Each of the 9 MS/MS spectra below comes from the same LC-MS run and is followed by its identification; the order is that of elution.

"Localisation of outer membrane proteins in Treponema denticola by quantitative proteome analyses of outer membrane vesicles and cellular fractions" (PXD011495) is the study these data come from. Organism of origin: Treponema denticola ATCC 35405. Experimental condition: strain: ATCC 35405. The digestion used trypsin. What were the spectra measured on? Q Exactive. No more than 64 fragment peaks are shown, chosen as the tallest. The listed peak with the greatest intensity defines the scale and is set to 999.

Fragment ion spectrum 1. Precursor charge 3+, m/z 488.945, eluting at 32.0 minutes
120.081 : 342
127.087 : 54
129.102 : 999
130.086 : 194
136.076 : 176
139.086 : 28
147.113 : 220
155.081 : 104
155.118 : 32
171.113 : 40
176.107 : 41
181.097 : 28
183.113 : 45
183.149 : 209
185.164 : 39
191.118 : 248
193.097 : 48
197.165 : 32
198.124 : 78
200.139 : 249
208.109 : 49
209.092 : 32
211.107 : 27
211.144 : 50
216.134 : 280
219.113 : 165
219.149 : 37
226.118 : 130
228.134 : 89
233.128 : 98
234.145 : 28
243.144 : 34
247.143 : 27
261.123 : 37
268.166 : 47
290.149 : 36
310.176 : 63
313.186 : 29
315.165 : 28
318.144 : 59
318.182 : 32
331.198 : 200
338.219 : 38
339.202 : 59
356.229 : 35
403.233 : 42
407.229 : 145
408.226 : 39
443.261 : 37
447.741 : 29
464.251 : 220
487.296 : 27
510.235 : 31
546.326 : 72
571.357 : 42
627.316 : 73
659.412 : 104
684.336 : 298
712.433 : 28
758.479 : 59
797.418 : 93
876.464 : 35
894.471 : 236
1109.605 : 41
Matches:
  KNISKPIGYGPYK: confident
Chemical formula: C69H109N17O18 | Precursor neutral mass: 1463.813 Da
Fragment annotation: 147.113 y1 | 310.176 y2 | 407.229 y3 | 464.251 y4 | 627.316 y5 | 684.336 y6 | 797.418 y7 | 894.471 y8 | 447.741 y8^2 | 1109.605 y10 | 243.144 b2 | 356.229 b3 | 443.261 b4 | 571.357 b5 | 129.102 y1-H2O | 130.086 y1-NH3 | 226.118 b2-NH3 | 338.219 b3-H2O | 339.202 b3-NH3 | 268.166 int. PIG | 313.186 int. SKP | 315.165 int. NIS | 318.144 int. YGP | 136.076 Y immonium

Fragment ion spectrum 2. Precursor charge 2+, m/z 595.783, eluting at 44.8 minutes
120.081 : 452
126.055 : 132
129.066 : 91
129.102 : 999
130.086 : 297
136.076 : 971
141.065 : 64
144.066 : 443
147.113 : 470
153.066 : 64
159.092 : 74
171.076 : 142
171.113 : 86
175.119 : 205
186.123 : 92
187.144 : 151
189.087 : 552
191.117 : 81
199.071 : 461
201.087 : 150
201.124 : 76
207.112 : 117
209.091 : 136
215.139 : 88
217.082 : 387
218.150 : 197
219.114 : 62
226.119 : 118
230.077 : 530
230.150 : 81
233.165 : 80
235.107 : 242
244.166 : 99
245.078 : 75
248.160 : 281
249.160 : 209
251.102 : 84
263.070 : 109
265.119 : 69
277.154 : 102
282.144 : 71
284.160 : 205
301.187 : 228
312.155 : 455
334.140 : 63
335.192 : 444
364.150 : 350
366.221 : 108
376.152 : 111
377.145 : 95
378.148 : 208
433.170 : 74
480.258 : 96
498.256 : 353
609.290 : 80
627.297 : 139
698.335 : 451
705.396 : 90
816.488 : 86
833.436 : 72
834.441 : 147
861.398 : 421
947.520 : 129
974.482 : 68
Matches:
  DTLYAEYSTK: confident
Chemical formula: C53H79N11O20 | Precursor neutral mass: 1189.551 Da
Fragment annotation: 147.113 y1 | 248.160 y2 | 335.192 y3 | 498.256 y4 | 627.297 y5 | 698.335 y6 | 861.398 y7 | 974.482 y8 | 217.082 b2 | 129.102 y1-H2O | 130.086 y1-NH3 | 230.150 y2-H2O | 609.290 y5-H2O | 199.071 b2-H2O | 312.155 b3-H2O | 189.087 a2 | 187.144 int. TL-CO | 201.087 int. AE | 207.112 int. YA-CO | 215.139 int. TL | 235.107 int. YA | 249.160 int. LY-CO | 251.102 int. YS | 277.154 int. LY | 364.150 int. YAE | 136.076 Y immonium

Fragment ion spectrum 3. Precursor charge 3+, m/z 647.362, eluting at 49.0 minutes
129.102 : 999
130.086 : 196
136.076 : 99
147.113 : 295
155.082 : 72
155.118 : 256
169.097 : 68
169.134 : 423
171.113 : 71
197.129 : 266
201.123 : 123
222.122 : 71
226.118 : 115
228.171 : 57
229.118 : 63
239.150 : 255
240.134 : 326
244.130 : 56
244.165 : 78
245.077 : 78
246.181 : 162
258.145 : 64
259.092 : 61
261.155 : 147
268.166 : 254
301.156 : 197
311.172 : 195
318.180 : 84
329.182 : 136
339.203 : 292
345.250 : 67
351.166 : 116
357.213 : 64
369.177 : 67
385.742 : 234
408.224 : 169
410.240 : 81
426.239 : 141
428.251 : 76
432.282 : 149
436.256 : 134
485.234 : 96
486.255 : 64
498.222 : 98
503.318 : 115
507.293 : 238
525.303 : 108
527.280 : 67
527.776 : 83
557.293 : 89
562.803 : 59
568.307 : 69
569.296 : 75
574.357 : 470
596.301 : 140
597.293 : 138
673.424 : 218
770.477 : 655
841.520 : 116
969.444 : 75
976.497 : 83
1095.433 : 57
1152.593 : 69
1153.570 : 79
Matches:
  QKEEVKEDLAPVAASVVK: confident
Chemical formula: C85H146N22O29 | Precursor neutral mass: 1939.064 Da
Fragment annotation: 147.113 y1 | 246.181 y2 | 345.250 y3 | 432.282 y4 | 503.318 y5 | 574.357 y6 | 673.424 y7 | 770.477 y8 | 385.742 y8^2 | 841.520 y9 | 129.102 y1-H2O | 130.086 y1-NH3 | 228.171 y2-H2O | 239.150 b2-H2O | 240.134 b2-NH3 | 369.177 b3-NH3 | 498.222 b4-NH3 | 596.301 b5-H2O | 597.293 b5-NH3 | 969.444 b8-NH3 | 485.234 b8-NH3^2 | 1152.593 b10-H2O | 1153.570 b10-NH3 | 258.145 int. ASV | 268.166 int. APV | 329.182 int. VAAS | 339.203 int. APVA | 357.213 int. EVK | 486.255 int. KEEV | 525.303 int. PVAASV

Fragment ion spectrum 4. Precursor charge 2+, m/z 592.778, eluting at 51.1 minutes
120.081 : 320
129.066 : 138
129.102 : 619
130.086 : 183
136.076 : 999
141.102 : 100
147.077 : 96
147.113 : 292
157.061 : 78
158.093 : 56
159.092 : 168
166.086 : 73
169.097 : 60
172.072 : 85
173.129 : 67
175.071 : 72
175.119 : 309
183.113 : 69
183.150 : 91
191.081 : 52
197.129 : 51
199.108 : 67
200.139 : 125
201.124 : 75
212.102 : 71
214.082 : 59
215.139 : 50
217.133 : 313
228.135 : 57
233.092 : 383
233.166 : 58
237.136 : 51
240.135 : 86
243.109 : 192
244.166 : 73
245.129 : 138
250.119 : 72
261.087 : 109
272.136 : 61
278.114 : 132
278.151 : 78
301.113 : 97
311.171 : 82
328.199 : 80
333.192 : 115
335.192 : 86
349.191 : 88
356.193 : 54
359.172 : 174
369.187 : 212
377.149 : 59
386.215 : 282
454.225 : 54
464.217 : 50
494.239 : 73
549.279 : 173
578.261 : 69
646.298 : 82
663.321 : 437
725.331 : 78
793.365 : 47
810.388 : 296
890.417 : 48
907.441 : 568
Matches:
  YNPFNYPNR: confident
Chemical formula: C55H73N15O15 | Precursor neutral mass: 1183.541 Da
Fragment annotation: 175.119 y1 | 386.215 y3 | 549.279 y4 | 663.321 y5 | 810.388 y6 | 907.441 y7 | 454.225 y7^2 | 278.114 b2 | 158.093 y1-NH3 | 272.136 y2-NH3 | 369.187 y3-NH3 | 646.298 y5-NH3 | 793.365 y6-NH3 | 890.417 y7-NH3 | 261.087 b2-NH3 | 250.119 a2 | 212.102 int. NP | 217.133 int. PF-CO | 245.129 int. PF | 359.172 int. NPF | 120.081 F immonium | 136.076 Y immonium

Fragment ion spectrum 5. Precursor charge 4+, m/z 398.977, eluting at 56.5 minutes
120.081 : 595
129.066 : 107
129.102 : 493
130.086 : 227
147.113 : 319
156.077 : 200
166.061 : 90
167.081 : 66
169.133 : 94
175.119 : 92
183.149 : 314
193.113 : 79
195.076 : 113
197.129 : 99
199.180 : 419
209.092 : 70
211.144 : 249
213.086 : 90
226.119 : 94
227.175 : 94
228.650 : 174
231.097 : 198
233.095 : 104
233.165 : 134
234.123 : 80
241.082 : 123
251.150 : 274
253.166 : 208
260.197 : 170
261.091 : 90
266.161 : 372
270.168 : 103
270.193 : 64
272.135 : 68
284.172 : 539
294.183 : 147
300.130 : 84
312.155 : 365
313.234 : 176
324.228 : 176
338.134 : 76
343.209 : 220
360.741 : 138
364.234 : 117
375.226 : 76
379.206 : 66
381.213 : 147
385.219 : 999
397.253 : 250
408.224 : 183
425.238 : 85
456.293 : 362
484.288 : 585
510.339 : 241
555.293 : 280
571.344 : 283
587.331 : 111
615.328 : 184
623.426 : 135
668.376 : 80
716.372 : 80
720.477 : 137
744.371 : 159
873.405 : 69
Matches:
  IRDVMEEPLLIHK: confident
Chemical formula: C71H121N19O20S | Precursor neutral mass: 1591.879 Da
Fragment annotation: 147.113 y1 | 284.172 y2 | 397.253 y3 | 510.339 y4 | 623.426 y5 | 720.477 y6 | 360.741 y6^2 | 270.193 b2 | 385.219 b3 | 193.113 b3^2 | 484.288 b4 | 615.328 b5 | 744.371 b6 | 873.405 b7 | 129.102 y1-H2O | 130.086 y1-NH3 | 266.161 y2-H2O | 253.166 b2-NH3 | 456.293 a4 | 587.331 a5 | 716.372 a6 | 324.228 int. PLL | 364.234 int. LIH

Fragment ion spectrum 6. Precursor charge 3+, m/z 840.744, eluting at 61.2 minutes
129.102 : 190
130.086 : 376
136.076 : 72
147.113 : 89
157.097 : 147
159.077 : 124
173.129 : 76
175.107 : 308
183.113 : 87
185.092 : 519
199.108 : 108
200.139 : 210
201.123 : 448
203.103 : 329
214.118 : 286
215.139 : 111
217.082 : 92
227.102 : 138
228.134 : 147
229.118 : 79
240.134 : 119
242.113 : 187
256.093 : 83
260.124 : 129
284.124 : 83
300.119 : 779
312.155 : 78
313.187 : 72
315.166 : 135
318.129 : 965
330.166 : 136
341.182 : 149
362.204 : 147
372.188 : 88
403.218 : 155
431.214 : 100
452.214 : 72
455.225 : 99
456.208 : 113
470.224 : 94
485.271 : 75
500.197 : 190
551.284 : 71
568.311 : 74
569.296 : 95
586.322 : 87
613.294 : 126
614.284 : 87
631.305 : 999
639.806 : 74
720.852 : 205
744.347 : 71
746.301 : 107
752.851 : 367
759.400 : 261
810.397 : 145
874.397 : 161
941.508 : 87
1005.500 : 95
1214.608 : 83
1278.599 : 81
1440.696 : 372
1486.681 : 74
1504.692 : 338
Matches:
  TTDITGTVNLPEGTDM[+15.9949]VKPGDNTK: fairly confident
Chemical formula: C104H174N28O42S | Precursor neutral mass: 2519.210 Da
Fragment annotation: 147.113 y1 | 362.204 y3 | 631.305 y6 | 759.400 y7 | 1005.500 y9 | 1278.599 y12 | 639.806 y12^2 | 1504.692 y14 | 752.851 y14^2 | 203.103 b2 | 318.129 b3 | 431.214 b4 | 129.102 y1-H2O | 130.086 y1-NH3 | 613.294 y6-H2O | 614.284 y6-NH3 | 941.508 y9-CH4SO | 1214.608 y12-CH4SO | 1440.696 y14-CH4SO | 1486.681 y14-H2O | 720.852 y14-CH4SO^2 | 185.092 b2-H2O | 300.119 b3-H2O | 175.107 a2 | 403.218 a4 | 159.077 int. TG | 173.129 int. TV-CO | 183.113 int. TV-H2O | 199.108 int. PE-CO | 200.139 int. NL-CO | 201.123 int. TV | 214.118 int. VN | 215.139 int. IT | 217.082 int. TD | 227.102 int. PE | 228.134 int. NL | 229.118 int. DI | 242.113 int. TGT-H2O | 260.124 int. TGT | 284.124 int. PEG | 312.155 int. TDI-H2O | 315.166 int. TVN | 330.166 int. TDI | 372.188 int. GTVN | 500.197 int. PEGTD

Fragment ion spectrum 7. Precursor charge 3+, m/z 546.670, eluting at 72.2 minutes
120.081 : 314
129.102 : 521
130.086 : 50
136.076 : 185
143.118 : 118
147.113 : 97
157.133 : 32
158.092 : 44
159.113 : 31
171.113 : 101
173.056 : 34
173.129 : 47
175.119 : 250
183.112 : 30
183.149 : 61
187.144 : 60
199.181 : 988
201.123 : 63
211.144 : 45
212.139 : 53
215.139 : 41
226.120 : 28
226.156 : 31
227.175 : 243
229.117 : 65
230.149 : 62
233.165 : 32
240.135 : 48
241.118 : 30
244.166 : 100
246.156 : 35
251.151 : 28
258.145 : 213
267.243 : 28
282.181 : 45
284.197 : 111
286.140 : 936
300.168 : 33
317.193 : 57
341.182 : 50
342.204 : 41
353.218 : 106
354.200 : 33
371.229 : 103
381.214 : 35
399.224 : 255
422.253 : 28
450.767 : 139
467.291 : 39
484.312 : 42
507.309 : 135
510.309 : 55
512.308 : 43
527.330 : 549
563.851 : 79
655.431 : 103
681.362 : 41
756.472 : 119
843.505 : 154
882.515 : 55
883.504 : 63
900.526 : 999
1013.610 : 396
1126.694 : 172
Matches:
  LLDGILIGSTKPIAAR: confident
Chemical formula: C74H132N20O21 | Precursor neutral mass: 1636.988 Da
Fragment annotation: 175.119 y1 | 246.156 y2 | 317.193 y3 | 527.330 y5 | 655.431 y6 | 756.472 y7 | 843.505 y8 | 422.253 y8^2 | 900.526 y9 | 450.767 y9^2 | 1013.610 y10 | 507.309 y10^2 | 1126.694 y11 | 563.851 y11^2 | 227.175 b2 | 342.204 b3 | 399.224 b4 | 512.308 b5 | 158.092 y1-NH3 | 300.168 y3-NH3 | 510.309 y5-NH3 | 883.504 y9-NH3 | 381.214 b4-H2O | 199.181 a2 | 371.229 a4 | 484.312 a5 | 143.118 int. GI-CO | 171.113 int. GI | 173.056 int. DG | 183.149 int. PI-CO | 201.123 int. LD-CO | 211.144 int. PI | 212.139 int. TK-H2O | 226.156 int. KP | 229.117 int. LD | 230.149 int. TK | 240.135 int. IGS-H2O | 258.145 int. IGS | 282.181 int. PIA | 284.197 int. GIL | 286.140 int. LDG | 353.218 int. PIAA

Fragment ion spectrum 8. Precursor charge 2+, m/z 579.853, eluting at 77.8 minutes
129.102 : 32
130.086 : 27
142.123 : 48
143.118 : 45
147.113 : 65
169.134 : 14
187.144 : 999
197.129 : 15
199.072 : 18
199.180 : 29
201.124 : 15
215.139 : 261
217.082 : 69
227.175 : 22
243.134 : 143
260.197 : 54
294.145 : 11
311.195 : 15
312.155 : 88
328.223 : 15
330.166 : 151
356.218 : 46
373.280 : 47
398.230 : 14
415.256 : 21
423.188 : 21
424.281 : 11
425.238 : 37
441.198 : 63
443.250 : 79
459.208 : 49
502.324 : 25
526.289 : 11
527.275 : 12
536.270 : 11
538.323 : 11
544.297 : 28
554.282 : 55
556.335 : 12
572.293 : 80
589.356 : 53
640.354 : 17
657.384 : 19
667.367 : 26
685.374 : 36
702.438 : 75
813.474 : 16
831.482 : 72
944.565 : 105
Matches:
  TILELSELIK: confident
Chemical formula: C53H95N11O17 | Precursor neutral mass: 1157.691 Da
Fragment annotation: 147.113 y1 | 260.197 y2 | 373.280 y3 | 502.324 y4 | 589.356 y5 | 702.438 y6 | 831.482 y7 | 944.565 y8 | 215.139 b2 | 328.223 b3 | 657.384 b6 | 129.102 y1-H2O | 130.086 y1-NH3 | 813.474 y7-H2O | 197.129 b2-H2O | 187.144 a2 | 199.072 int. SE-H2O | 199.180 int. IL-CO | 201.124 int. LS | 217.082 int. SE | 227.175 int. IL | 243.134 int. LE | 312.155 int. ELS-H2O | 330.166 int. ELS | 356.218 int. ILE | 443.250 int. LELS | 459.208 int. ELSE

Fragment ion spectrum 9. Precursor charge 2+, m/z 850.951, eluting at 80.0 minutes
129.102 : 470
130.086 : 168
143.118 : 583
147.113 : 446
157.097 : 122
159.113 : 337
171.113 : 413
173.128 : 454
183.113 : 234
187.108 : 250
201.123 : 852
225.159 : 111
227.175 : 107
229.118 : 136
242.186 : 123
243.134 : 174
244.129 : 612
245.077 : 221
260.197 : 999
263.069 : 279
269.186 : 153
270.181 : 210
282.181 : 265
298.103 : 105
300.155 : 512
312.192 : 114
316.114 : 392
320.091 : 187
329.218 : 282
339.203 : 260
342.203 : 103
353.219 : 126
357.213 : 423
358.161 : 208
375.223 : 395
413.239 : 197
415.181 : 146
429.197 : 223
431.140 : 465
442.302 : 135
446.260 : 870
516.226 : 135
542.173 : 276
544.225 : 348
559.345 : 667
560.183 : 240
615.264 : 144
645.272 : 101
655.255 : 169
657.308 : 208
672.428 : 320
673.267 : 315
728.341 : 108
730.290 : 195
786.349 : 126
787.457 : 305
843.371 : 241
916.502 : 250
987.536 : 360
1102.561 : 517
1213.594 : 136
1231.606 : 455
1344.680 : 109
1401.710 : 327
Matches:
  LSVGLEDAEDIIADLK: confident
Chemical formula: C74H125N17O28 | Precursor neutral mass: 1699.887 Da
Fragment annotation: 147.113 y1 | 260.197 y2 | 375.223 y3 | 446.260 y4 | 559.345 y5 | 672.428 y6 | 787.457 y7 | 916.502 y8 | 987.536 y9 | 1102.561 y10 | 1231.606 y11 | 1344.680 y12 | 1401.710 y13 | 201.123 b2 | 357.213 b4 | 129.102 y1-H2O | 130.086 y1-NH3 | 242.186 y2-H2O | 1213.594 y11-H2O | 183.113 b2-H2O | 282.181 b3-H2O | 339.203 b4-H2O | 173.128 a2 | 329.218 a4 | 143.118 int. GL-CO | 157.097 int. VG | 159.113 int. SV-CO | 171.113 int. GL | 187.108 int. SV | 227.175 int. II | 229.118 int. DI | 243.134 int. LE | 244.129 int. SVG | 245.077 int. ED | 270.181 int. VGL | 298.103 int. EDA-H2O | 300.155 int. GLE | 316.114 int. EDA | 342.203 int. DII | 358.161 int. LED | 413.239 int. DIIA | 415.181 int. GLED | 429.197 int. LEDA | 431.140 int. DAED